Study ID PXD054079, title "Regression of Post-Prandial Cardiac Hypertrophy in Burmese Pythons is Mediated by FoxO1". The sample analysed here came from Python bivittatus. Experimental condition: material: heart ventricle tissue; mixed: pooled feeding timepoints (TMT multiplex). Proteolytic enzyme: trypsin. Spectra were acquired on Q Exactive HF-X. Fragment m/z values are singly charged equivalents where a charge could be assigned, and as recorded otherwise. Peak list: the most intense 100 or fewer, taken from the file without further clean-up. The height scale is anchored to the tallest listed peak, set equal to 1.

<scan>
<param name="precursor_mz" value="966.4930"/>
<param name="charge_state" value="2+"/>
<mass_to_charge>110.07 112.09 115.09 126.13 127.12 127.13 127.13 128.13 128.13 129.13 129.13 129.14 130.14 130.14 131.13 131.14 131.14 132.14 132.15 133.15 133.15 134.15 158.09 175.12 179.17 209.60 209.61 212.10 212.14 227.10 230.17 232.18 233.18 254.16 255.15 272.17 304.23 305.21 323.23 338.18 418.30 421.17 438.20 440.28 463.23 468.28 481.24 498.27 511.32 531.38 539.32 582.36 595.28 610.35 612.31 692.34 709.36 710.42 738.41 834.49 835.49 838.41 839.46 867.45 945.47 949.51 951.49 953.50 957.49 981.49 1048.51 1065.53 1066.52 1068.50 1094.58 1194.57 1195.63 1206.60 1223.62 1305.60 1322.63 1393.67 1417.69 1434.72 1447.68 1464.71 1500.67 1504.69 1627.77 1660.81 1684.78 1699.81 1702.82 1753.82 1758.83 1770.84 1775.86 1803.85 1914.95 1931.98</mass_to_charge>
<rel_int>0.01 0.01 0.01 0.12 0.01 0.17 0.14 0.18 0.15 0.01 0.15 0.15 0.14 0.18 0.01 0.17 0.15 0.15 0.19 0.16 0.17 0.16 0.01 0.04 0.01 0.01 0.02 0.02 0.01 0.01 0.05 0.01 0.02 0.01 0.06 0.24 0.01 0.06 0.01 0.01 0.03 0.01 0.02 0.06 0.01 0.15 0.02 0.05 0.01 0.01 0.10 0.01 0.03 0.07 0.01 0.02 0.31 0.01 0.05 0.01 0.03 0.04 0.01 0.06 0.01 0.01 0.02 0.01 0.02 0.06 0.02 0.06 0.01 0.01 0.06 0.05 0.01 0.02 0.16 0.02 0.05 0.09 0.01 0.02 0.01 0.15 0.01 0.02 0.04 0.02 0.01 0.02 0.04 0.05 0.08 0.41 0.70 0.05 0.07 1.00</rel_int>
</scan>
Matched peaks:
1931.98 precursor
709.36 y6
272.17 y2
132.15 tag reporter
128.13 tag reporter
130.14 tag reporter
131.14 tag reporter
127.13 tag reporter
133.15 tag reporter
1223.62 b8
134.15 tag reporter
133.15 tag reporter
129.14 tag reporter
1464.71 y13
128.13 tag reporter
468.28 b1
132.14 tag reporter
131.14 tag reporter
129.13 tag reporter
130.14 tag reporter
127.13 tag reporter
126.13 tag reporter
539.32 b2
1393.67 y12
610.35 b3
255.15 y2-17
1065.53 y9
440.28 a1
1094.58 b7
981.49 b6
305.21 tag ion
867.45 b5
498.27 y4
1322.63 y11
738.41 b4
1194.57 y10
175.12 y1
838.41 y7
595.28 y5-17
1434.72 b10
212.10 internal PN
481.24 y4-17
951.49 y8
438.20 internal EPNP
692.34 y6-17
1206.60 b8-17
1048.51 y9-17
1660.81 b12
1305.60 y11-17
957.49 precursor-18^2
1195.63 a8
511.32 a2
582.36 a3
227.10 internal EP
131.13 tag reporter
254.16 y2-18
710.42 a4
158.09 y1-17
1447.68 y13-17
1417.69 b10-17
129.13 tag reporter
612.31 y5
127.12 tag reporter
112.09 imm(R-17)
953.50 a6
839.46 a5
Suggested sequence: [TMTpro]-YAAQENLEPNPEPR (confidence 99%)
Chemical formula: C78[13C]7H131N21[15N]2O28 | Precursor mass error: +0.3 ppm | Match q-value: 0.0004 | Taxon: Python bivittatus | Neutral mass: 1930.971 Da